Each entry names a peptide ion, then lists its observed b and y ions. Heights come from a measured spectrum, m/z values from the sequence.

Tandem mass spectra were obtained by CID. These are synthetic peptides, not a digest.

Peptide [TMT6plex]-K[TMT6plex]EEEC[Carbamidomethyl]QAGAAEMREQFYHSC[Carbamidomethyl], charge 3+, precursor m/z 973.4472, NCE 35
358.739 3 b2 2+
403.139 5 y3
423.260 4 b3 2+
487.782 3 b4 2+
563.740 1 y8 2+
566.203 4 y4
567.797 4 b5 2+
587.428 7 b1
629.261 4 y9 2+
631.826 15 b6 2+
667.345 13 b7 2+
693.782 3 y10 2+
695.855 17 b8 2+
713.271 4 y5
716.471 6 b2
729.300 4 y11 2+
731.374 20 b9 2+
764.819 3 y12 2+
766.893 6 b10 2+
793.330 7 y13 2+
828.848 4 y14 2+
831.414 12 b11 2+
841.330 5 y6
845.513 9 b3
892.878 5 y15 2+
896.934 6 b12 2+
974.556 2 b4
1037.414 2 y17 2+
1039.506 14 b14 2+
1101.936 2 y18 2+
1103.535 22 b15 2+
1126.474 3 y8
1134.587 1 b5
1166.457 3 y19 2+
1177.069 41 b16 2+
1257.514 11 y9
1258.601 100 b17 2+
1262.645 4 b6
1327.131 17 b18 2+
1333.682 2 b7
1370.647 2 b19 2+
1386.557 3 y10
1390.704 1 b8
1457.594 3 y11
1461.741 2 b9
1585.652 3 y13
1656.689 1 y14
1661.821 4 b11
1792.861 1 b12

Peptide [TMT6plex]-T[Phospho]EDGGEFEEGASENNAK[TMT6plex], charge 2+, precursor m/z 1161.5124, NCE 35
376.276 15 y1
411.184 7 b1
447.313 9 y2
540.227 4 b2
561.356 8 y3
574.791 28 y9 2+
639.312 1 y10 2+
655.254 69 b3
675.399 24 y4
712.275 2 b4
769.297 5 b5
777.368 3 y12 2+
804.441 18 y5
891.473 37 y6
898.339 14 b6
956.424 2 y16 2+
962.510 11 y7
1019.532 66 y8
1045.408 25 b7
1148.574 24 y9
1174.450 12 b8
1277.617 15 y10
1303.493 27 b9
1360.514 4 b10
1424.686 22 y11
1431.551 12 b11
1518.583 4 b12
1553.728 4 y12
1610.750 5 y13
1647.626 4 b13
1667.771 100 y14
1761.669 1 b14
1782.798 11 y15
1875.712 2 b15
1911.841 14 y16
1946.749 11 b16

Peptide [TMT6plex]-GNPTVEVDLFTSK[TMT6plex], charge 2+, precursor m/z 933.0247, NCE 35
287.192 6 b1
376.276 16 y1
401.235 35 b2
463.308 20 y2
498.287 4 b3
564.355 27 y3
599.335 19 b4
698.403 26 b5
711.424 28 y4
732.911 1 y11 2+
789.932 4 y12 2+
824.508 99 y5
827.446 52 b6
926.514 3 b7
939.535 20 y6
1038.603 33 y7
1041.541 100 b8
1154.625 24 b9
1167.646 52 y8
1266.714 16 y9
1301.694 21 b10
1367.762 7 y10
1402.742 8 b11
1464.815 60 y11
1489.774 5 b12
1578.858 6 y12